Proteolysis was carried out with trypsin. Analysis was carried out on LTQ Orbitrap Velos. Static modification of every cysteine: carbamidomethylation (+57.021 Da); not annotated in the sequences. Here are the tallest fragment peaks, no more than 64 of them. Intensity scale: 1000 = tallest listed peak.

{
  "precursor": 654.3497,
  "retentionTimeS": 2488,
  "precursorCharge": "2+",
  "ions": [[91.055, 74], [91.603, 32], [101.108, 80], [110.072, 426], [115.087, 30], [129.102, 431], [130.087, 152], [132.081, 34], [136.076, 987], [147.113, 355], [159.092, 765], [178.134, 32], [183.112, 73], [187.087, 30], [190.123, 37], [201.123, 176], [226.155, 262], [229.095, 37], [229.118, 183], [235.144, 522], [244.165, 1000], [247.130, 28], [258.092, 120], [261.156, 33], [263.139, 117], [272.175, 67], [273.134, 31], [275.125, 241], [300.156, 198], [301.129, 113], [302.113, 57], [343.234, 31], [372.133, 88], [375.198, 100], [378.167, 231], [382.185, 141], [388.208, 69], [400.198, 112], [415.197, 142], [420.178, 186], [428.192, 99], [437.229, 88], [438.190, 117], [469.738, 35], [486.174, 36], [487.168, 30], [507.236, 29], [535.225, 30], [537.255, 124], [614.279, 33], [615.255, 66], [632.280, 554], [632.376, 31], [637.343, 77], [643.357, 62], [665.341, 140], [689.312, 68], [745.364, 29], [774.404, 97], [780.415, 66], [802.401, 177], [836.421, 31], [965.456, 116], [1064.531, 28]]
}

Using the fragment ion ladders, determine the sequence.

A precursor at m/z 654.3497 with charge 2+ means a neutral mass of 1306.685 Da.

y series, read from the C-terminus, beginning at water plus a proton (19.018):
y1 147.113: +128.095 = K
y2 244.165: +97.052 = P
y3 343.234: +99.069 = V
y5 643.357: +300.123 = possibly H + Y, or N + W (order not shown)
y6 780.415: +137.058 = H
From the final y ion to the full peptide (MH+): 527.28 = a gap, left open

b-ion series, N-terminus onward, starting at 1.007 (a proton):
b2 229.118: +228.111 = possibly D + L/I, or E + V, or M + P (order not shown)
b3 415.197: +186.079 = W
b5 665.341: +250.144 = possibly H + L/I (order not shown)
b6 802.401: +137.060 = H
b7 965.456: +163.055 = Y
b8 1064.531: +99.075 = V
Whole peptide (MH+, less water) minus the last b ion: 225.15 = possibly K + P (order not shown)

Between the cleavages of b 415.197 and y 780.415, by the precursor mass: 113.09 = L/I

Sequence with mass gaps: [228.111 Da]WLHHYVPK. Each L may be isoleucine.

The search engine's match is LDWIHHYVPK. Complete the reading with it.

LD accounts for the 228.111 gap (calc. 228.111).
The peptide's calculated mass is 1306.682 Da.

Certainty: very strong
Ion assignments: 101.108 imm(K), 110.072 imm(H), 129.102 y1-H2O, 130.087 y1-NH3, 136.076 imm(Y), 147.113 y1, 159.092 imm(W), 201.123 a2, 226.155 y2-H2O, 229.118 b2, 235.144 int(YV-CO), 244.165 y2, 247.130 int(HH-CO), 263.139 int(YV), 273.134 int(HY-CO), 275.125 int(HH), 301.129 int(HY), 302.113 int(DW), 343.234 y3, 388.208 int(IHH), 400.198 int(HYV), 415.197 b3, 437.229 int(WIH), 438.190 int(HHY), 537.255 int(HHYV), 637.343 a5, 643.357 y5, 665.341 b5, 774.404 a6, 780.415 y6, 802.401 b6, 965.456 b7, 1064.531 b8